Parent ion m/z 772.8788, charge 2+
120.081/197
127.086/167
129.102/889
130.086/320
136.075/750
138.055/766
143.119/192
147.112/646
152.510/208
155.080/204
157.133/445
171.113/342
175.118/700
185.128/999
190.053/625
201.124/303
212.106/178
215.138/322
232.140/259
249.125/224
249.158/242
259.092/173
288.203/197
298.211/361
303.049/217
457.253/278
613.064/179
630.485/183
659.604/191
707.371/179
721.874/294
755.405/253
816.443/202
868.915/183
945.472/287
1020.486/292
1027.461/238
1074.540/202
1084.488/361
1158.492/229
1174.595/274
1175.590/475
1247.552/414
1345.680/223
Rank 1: IALYGSTVETTDM[Oxidation]K
ID confidence: probable, 90%
Elemental formula: C66H109N15O25S
Calculated monoisotopic mass: 1543.7440 Da
Intensity explained: 38%
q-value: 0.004
From protein: PITH domain-containing protein At3g04780 (At3g04780, Q9SQZ9)
Residues: 155-168
Observed mass: 1543.743 Da
Order not shown by the fragments: I1-A2, S6-M13
Peak identities: 129.102 y1-H2O, 130.086 y1-NH3, 136.075 Imm-Y, 147.112 y1, 157.133 a2, 185.128 b2, 298.211 b3, 1020.486 y10-CH4SO, 1027.461 y9, 1084.488 y10, 1247.552 y11

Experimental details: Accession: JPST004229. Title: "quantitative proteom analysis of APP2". Species: Arabidopsis thaliana. The proteins underwent trypsin digestion. For these measurements the instrument was Orbitrap Exploris 480 and fragmentation was done by HCD.